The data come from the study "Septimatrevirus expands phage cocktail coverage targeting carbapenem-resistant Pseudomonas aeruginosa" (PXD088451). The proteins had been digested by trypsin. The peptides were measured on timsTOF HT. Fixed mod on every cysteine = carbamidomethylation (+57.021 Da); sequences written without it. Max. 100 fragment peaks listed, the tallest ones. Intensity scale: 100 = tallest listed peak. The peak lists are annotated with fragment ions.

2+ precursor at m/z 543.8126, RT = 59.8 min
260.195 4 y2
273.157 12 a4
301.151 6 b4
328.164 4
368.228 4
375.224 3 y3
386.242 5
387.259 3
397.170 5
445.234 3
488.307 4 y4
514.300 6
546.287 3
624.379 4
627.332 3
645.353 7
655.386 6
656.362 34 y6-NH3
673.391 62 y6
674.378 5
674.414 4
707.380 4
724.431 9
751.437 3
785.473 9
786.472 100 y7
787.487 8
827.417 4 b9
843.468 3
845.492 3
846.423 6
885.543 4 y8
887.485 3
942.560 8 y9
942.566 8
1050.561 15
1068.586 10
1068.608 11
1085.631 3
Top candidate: GSGVIQGLDLK [very strong, 99%]
Modified residues: none
Molecular formula: C47H83N13O16
Monoisotopic mass: 1085.6081 Da
Matched intensity: 61%
Bond coverage: 7 of 10
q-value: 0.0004
Stretches of unproven order: G1-S2, Q6-G7, L10-K11